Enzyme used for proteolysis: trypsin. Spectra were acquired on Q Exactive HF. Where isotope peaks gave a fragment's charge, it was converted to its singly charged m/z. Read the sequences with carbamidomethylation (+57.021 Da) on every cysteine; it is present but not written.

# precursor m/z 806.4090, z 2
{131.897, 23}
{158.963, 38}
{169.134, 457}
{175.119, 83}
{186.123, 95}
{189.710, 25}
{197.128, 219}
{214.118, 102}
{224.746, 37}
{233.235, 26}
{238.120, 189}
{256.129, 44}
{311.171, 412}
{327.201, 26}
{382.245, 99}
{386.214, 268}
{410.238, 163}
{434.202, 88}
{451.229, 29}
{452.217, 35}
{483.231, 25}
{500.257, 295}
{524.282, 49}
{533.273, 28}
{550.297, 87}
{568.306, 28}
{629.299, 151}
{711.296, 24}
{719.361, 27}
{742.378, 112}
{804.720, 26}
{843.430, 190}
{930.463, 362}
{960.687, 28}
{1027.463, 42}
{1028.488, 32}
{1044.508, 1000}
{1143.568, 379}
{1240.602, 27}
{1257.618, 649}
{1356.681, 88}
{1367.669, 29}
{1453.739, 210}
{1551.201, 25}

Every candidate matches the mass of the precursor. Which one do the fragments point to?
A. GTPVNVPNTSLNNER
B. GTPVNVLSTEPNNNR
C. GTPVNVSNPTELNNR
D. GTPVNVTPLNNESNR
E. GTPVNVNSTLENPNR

E

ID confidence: high, 99%
Peaks accounted for:
169.134: internal-PV-CO
175.119: y1+
186.123: internal-VN-CO
197.128: internal-PV
214.118: internal-VN
238.120: b3-H2O+
256.129: b3+
311.171: internal-PVN
386.214: y3+
410.238: internal-PVNV
451.229: b5-H2O+
452.217: b5-NH3+
483.231: y4-NH3+
500.257: y4+
524.282: internal-PVNVN
550.297: b6-H2O+
568.306: b6+
629.299: y5+
742.378: y6+
843.430: y7+
930.463: y8+
1044.508: y9+
1143.568: y10+
1240.602: y11-NH3+
1257.618: y11+
1356.681: y12+
1453.739: y13+